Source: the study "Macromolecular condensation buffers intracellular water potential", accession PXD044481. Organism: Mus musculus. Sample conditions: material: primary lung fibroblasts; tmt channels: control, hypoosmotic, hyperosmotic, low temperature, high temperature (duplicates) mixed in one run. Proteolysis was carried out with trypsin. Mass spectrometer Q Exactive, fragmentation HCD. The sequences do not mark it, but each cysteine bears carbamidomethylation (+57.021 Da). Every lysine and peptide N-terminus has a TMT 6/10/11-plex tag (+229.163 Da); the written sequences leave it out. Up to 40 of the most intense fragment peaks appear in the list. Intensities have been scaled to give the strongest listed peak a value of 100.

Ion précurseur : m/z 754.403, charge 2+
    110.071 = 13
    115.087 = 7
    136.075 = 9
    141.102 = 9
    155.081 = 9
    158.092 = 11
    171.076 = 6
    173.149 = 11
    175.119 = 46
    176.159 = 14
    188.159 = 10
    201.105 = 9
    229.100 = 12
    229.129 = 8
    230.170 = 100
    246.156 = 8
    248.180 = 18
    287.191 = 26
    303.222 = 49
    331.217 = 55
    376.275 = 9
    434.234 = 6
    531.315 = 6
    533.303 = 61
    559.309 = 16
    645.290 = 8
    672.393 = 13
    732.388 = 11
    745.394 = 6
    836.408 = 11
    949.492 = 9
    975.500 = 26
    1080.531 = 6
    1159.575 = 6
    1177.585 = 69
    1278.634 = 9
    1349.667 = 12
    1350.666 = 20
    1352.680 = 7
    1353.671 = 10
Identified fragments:
175.119 → y1
246.156 → y2
434.234 → y4
533.303 → y5
836.408 → y8
949.492 → y9
1080.531 → y10
1177.585 → y11
331.217 → b1
559.309 → b3
672.393 → b4
975.500 → b7
158.092 → y1-NH3
229.129 → y2-NH3
1159.575 → y11-H2O
303.222 → a1
531.315 → a3
745.394 → prec-H2O++
201.105 → internal PM-CO
229.100 → internal PM
645.290 → internal PMLSTD
230.170 → cleaved tag
Proposed peptides:
1. TPMLSTDVSTAR | 0.99
Chemical formula: C60[13C]4H111N16[15N]O22S
Calculated mass: 1506.7915 Da
Intensity explained: 72%
Organism: Mus musculus
Measured neutral mass: 1506.791 Da
Order not shown by the fragments: S5-D7, S9-T10